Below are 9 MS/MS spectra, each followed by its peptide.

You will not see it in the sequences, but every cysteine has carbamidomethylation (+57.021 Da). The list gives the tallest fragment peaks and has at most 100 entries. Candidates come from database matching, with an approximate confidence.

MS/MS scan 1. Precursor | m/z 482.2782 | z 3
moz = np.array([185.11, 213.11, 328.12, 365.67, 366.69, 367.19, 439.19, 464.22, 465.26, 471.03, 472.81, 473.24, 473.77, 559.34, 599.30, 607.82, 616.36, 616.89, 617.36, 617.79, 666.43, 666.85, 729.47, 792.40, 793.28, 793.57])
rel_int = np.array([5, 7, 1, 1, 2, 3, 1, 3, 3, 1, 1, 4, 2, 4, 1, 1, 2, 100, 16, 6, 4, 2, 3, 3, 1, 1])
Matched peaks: 185.11: a2; 213.11: b2; 367.19: b4-H2O; 559.34: y10^2; 616.89: y11^2; 666.43: y12^2
Hits:
* IVDGKPTM(+15.99)VTLVR: 0.90
Backbone bonds with an ion: 3 of 12 | From protein: TetH (tetH, A4ZV25) | Taxon: Acidithiobacillus caldus | Residues whose order the peaks leave open: G4-R13

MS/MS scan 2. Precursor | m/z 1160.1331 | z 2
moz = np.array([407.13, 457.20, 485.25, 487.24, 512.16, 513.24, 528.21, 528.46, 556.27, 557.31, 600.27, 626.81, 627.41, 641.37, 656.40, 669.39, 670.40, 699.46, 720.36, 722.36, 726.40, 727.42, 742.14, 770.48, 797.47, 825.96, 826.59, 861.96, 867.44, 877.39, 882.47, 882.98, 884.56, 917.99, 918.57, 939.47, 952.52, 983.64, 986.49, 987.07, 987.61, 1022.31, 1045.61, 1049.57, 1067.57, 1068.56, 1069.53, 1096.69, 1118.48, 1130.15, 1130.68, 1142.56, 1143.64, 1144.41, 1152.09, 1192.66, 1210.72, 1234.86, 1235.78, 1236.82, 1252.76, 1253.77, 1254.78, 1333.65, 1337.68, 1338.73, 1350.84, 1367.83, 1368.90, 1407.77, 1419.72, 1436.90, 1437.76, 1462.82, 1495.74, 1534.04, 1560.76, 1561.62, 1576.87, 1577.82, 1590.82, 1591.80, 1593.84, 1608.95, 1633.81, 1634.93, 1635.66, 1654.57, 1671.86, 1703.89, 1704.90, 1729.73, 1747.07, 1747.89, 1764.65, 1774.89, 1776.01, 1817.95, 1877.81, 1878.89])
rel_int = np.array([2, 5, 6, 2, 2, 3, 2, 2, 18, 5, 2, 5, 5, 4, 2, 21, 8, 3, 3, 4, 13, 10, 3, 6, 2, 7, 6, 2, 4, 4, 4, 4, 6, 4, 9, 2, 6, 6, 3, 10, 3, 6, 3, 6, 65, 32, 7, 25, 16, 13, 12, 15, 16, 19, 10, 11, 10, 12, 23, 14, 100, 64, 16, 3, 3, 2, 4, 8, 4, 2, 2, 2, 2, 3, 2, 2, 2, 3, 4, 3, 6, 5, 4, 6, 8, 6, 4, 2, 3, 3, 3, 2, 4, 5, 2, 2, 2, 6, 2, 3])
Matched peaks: 457.20: a4; 485.25: b4; 513.24: y5; 528.21: a5; 556.27: b5; 557.31: b5 iso1; 600.27: y6; 641.37: a6; 669.39: b6; 670.40: b6 iso1; 699.46: y7; 726.40: b7; 770.48: y8; 797.47: y15^2; 825.96: y16^2; 867.44: y9-NH3; 882.47: y17^2; 884.56: y9; 917.99: y18^2; 952.52: b9; 983.64: y10; 1049.57: b10-H2O; 1067.57: b10; 1068.56: b10 iso1; 1152.09: parent-NH3^2; 1235.78: y12-NH3; 1236.82: y12-NH3 iso1; 1252.76: y12; 1253.77: y12 iso1; 1350.84: y13-NH3; 1367.83: y13; 1368.90: y13 iso1; 1407.77: a13; 1576.87: y15-NH3; 1577.82: y15-NH3 iso1; 1593.84: y15; 1633.81: y16-NH3; 1634.93: y16-NH3 iso1; 1817.95: y18-NH3
Hits:
* YLAHALGPEDIRVNAVSAGPIR: 0.99
Backbone bonds with an ion: 12 of 21 | From protein: Enoyl-[acyl-carrier-protein] reductase [NADH] (BAE27_13270, A0A1E7YSB4) | Taxon: Acidithiobacillus caldus | Residues whose order the peaks leave open: Y1-H4, P8-E9, I11-R12, A18-R22

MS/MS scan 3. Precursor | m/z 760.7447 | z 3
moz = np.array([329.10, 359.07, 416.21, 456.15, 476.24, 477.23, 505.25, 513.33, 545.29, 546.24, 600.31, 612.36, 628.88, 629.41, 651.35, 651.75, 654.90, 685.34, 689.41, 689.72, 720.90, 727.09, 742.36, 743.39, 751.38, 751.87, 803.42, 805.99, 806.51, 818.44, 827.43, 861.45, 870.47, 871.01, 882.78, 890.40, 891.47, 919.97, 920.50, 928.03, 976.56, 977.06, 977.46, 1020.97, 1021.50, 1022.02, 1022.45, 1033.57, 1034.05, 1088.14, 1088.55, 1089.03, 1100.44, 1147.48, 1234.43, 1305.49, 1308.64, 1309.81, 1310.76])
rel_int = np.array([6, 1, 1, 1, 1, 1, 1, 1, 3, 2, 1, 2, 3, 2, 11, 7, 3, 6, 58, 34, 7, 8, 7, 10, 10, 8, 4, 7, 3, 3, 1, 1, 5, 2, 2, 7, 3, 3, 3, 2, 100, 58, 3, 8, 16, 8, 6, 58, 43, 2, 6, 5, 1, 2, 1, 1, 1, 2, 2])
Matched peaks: 329.10: b3; 628.88: y14^2; 651.35: y21^3; 689.41: y22^3; 720.90: y16^2; 805.99: y18^2; 870.47: y19^2; 928.03: y20^2; 976.56: y21^2; 1033.57: y22^2
Hits:
* DVNPDEAVAIGAAVQGAVLSGAKK: 0.90
Backbone bonds with an ion: 7 of 23 | From protein: Chaperone protein DnaK (dnaK, A0A1E7YMD0) | Taxon: Acidithiobacillus caldus | Residues whose order the peaks leave open: D1-V2, A7-V8, A9-I10, G11-K24

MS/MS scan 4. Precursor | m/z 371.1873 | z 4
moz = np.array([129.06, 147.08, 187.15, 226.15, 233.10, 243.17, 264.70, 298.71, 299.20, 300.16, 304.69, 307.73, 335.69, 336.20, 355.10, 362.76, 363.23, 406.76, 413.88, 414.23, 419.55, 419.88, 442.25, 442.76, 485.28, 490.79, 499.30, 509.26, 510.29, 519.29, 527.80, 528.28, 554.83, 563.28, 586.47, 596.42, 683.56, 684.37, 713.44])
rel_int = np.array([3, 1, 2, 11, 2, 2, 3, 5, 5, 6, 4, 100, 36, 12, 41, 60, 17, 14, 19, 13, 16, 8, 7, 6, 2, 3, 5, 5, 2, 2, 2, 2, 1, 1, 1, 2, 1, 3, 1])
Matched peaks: 129.06: y1-H2O; 226.15: b2; 300.16: b6^2; 335.69: y6^2; 406.76: b8^2; 413.88: y12-H2O^3 or y12-NH3^3; 419.55: y12^3; 442.25: y8^2; 499.30: y9^2; 527.80: y10^2
Hits:
* KPMAGNNVSHANNK: 0.99
Backbone bonds with an ion: 5 of 13 | From protein: Large ribosomal subunit protein bL28 (rpmB, A0A1E7YM95) | Taxon: Acidithiobacillus caldus | Residues whose order the peaks leave open: K1-P2, M3-A4, N7-V8, S9-K14

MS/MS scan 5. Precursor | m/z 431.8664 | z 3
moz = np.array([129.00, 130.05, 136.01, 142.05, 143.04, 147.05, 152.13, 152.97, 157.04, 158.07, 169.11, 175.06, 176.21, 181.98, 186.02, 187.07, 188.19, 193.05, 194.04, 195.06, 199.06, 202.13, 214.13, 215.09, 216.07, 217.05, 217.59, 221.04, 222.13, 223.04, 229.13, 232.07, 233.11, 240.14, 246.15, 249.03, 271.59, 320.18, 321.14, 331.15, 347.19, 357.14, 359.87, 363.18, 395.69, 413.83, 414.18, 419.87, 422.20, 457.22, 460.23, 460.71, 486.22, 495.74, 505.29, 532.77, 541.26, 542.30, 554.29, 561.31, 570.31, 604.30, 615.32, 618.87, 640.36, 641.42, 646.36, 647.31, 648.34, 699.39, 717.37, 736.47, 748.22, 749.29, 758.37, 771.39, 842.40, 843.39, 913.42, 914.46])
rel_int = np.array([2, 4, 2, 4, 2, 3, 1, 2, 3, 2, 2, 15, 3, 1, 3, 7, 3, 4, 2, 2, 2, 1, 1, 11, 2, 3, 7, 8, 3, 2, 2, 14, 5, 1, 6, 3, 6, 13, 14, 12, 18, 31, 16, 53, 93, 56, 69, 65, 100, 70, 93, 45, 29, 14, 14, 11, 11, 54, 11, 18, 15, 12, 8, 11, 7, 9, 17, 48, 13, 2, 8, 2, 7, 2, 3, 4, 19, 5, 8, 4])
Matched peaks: 157.04: y1-H2O; 175.06: y1; 215.09: y2-NH3; 217.05: b2; 232.07: y2; 331.15: y6^2 or y9^3; 347.19: a4; 357.14: b4-H2O; 359.87: y10^3; 363.18: y3; 457.22: b9-H2O^2; 460.23: y8^2; 486.22: b5-H2O; 495.74: y9^2; 505.29: y5; 771.39: b7-H2O; 842.40: b8-H2O; 843.39: b8-H2O iso1; 913.42: b9-H2O; 914.46: b9-H2O iso1
Hits:
* ESSAEERAAMGR: 0.99
Backbone bonds with an ion: 7 of 11 | From protein: HIT family hydrolase (BAE27_12845, A0A1E7YS46) | Taxon: Acidithiobacillus caldus | Residues whose order the peaks leave open: E1-S2, E5-R7

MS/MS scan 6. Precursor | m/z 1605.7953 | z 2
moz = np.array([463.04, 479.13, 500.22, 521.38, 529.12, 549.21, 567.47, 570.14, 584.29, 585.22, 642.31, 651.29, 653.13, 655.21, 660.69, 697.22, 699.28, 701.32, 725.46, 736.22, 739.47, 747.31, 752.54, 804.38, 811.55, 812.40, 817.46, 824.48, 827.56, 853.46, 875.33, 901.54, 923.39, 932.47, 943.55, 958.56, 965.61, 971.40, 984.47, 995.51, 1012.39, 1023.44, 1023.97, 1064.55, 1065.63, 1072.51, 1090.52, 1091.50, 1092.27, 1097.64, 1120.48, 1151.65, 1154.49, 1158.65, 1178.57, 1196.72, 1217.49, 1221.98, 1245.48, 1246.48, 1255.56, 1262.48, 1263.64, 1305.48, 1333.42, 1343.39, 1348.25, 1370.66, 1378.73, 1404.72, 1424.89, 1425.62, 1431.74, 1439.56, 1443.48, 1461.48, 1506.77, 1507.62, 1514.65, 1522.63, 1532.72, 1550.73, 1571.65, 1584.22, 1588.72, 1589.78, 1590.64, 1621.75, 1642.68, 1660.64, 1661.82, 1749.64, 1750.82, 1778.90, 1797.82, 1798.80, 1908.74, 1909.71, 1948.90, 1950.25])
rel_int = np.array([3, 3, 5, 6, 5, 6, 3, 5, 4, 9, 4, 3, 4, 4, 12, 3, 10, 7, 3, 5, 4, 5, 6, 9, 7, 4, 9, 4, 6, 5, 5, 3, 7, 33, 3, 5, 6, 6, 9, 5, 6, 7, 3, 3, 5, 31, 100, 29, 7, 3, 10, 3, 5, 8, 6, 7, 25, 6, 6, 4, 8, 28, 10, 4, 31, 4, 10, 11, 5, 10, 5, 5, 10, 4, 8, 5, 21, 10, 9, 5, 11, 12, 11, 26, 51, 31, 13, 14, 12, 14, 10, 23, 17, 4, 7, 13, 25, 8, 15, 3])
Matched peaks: 585.22: y6-H2O; 642.31: y7-H2O; 701.32: b8; 747.31: y8; 804.38: y9; 853.46: b10-H2O; 875.33: y10; 932.47: y11; 958.56: b11; 1072.51: y13-H2O; 1090.52: y13; 1091.50: y13 iso1; 1154.49: b13-H2O; 1245.48: y15-NH3; 1246.48: y15-NH3 iso1; 1255.56: y29^2; 1262.48: y15; 1263.64: y15 iso1; 1333.42: y16; 1404.72: y17; 1443.48: y18-H2O; 1461.48: y18; 1514.65: y19-H2O; 1522.63: a16; 1532.72: y19 or b16-H2O; 1550.73: b16; 1571.65: y20-H2O; 1621.75: b17; 1642.68: y21-H2O; 1660.64: y21; 1749.64: b19; 1750.82: b19 iso1; 1778.90: a20; 1797.82: y22; 1908.74: y23-NH3; 1909.71: y23-NH3 iso1; 1948.90: b22
Hits:
* GAVASLMAAVSTLLQHAGAGAAGDGTGAGSGAGEQAK: 0.90
Backbone bonds with an ion: 14 of 36 | From protein: Chaperone protein DnaK (dnaK, A0A1E7YMD0) | Taxon: Acidithiobacillus caldus | Residues whose order the peaks leave open: G1-A8, A9-S11, T12-Q15, G18-A19, G23-D24, G25-T26, S30-K37

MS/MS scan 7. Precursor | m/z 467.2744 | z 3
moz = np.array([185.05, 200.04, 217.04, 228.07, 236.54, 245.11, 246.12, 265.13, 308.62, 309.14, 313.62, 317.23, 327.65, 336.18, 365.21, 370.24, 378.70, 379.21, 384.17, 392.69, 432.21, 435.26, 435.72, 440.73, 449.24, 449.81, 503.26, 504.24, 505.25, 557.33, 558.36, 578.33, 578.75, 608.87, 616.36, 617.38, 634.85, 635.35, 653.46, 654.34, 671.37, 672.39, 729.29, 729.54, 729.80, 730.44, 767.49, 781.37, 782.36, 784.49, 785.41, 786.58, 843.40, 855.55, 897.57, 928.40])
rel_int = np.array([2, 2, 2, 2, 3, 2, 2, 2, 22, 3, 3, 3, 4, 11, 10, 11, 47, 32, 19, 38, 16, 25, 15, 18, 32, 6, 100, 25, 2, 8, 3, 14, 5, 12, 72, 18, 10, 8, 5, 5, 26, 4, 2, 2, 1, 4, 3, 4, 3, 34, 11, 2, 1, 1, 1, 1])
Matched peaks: 245.11: b2; 308.62: y6^2; 317.23: y3; 336.18: b6^2; 365.21: y7^2; 384.17: b3-NH3 or b7-NH3^2; 392.69: b7^2; 432.21: y4; 440.73: b8-NH3^2 or b8-H2O^2; 449.24: b8^2; 503.26: y5; 504.24: y5 iso1; 557.33: b5; 558.36: b5 iso1; 616.36: y6; 617.38: y6 iso1; 634.85: y12^2; 654.34: b6-NH3; 671.37: b6; 672.39: b6 iso1; 729.54: y7; 767.49: b7-NH3; 784.49: b7; 785.41: b7 iso1; 843.40: y8; 897.57: b8
Hits:
* MLRGVNILADAVK: 0.99
Backbone bonds with an ion: 8 of 12 | From protein: Chaperonin GroEL (groEL, A0A1E7YW66) | Taxon: Acidithiobacillus caldus | Residues whose order the peaks leave open: R3-V5, A11-K13

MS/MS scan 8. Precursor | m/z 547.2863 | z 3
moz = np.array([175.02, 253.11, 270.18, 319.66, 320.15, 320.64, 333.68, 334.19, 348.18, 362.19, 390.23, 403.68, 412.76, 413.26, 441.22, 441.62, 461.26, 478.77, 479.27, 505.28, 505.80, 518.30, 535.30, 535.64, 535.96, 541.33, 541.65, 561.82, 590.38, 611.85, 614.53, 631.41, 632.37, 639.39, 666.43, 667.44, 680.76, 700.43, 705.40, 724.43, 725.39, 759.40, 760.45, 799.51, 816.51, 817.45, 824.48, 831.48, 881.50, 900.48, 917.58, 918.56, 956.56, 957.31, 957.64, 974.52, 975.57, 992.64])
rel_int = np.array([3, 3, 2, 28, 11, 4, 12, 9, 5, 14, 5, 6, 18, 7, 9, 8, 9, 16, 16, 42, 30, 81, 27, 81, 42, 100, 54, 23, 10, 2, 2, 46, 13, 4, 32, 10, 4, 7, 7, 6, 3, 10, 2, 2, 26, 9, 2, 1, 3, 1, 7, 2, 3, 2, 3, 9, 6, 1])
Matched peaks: 175.02: y1; 253.11: b2-NH3; 270.18: b2; 333.68: b5^2; 362.19: b6^2; 412.76: b7^2; 441.22: b8^2; 461.26: y4; 478.77: y10-H2O^2; 505.28: b9^2; 518.30: y5; 541.33: parent-H2O^3; 561.82: b10^2; 590.38: b11^2; 631.41: y6; 632.37: y6 iso1; 666.43: b5; 667.44: b5 iso1; 705.40: b6-H2O; 724.43: b14-H2O^2; 759.40: y7; 760.45: y7 iso1; 816.51: y8; 817.45: y8 iso1; 824.48: b7; 881.50: b8; 917.58: y9; 918.56: y9 iso1; 956.56: y10-H2O; 974.52: y10; 975.57: y10 iso1
Hits:
* LRMQHGTGQLGNTAR: 0.99
Backbone bonds with an ion: 9 of 14 | From protein: Large ribosomal subunit protein uL29 (rpmC, A0A1E7YTS4) | Taxon: Acidithiobacillus caldus | Residues whose order the peaks leave open: L1-R2, M3-H5, N12-A14

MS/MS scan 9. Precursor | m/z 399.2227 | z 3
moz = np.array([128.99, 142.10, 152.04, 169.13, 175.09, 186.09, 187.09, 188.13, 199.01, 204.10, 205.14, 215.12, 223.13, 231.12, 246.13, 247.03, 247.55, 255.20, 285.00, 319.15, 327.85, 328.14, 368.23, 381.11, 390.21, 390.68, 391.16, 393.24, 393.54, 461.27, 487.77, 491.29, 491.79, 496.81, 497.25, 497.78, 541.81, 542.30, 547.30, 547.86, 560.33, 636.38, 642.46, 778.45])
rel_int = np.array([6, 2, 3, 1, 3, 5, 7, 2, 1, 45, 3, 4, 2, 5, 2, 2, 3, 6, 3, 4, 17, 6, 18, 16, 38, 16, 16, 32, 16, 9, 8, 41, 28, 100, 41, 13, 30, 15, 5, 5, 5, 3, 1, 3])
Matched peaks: 186.09: y2-H2O; 204.10: y2; 215.12: b2; 231.12: y5^2; 319.15: y3; 327.85: y10^3; 368.23: b7^2; 390.21: y4; 393.24: parent-H2O^3; 461.27: y5; 487.77: b10-H2O^2; 491.29: y10^2; 496.81: b10^2; 541.81: y11^2; 547.30: b5-H2O; 560.33: y6; 636.38: b6
Hits:
* LTHRGAVAADGK: 0.99
Backbone bonds with an ion: 7 of 11 | From protein: Glutamate synthase large subunit (BAE27_14585, A0A1E7YJ78) | Taxon: Acidithiobacillus caldus | Residues whose order the peaks leave open: H3-A6, G11-K12

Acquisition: The specimen is from Acidithiobacillus caldus. The proteins underwent trypsin digestion. Note that the instrument was LTQ Orbitrap Elite. Low-resolution MS/MS; allow 0.5 m/z on fragment masses.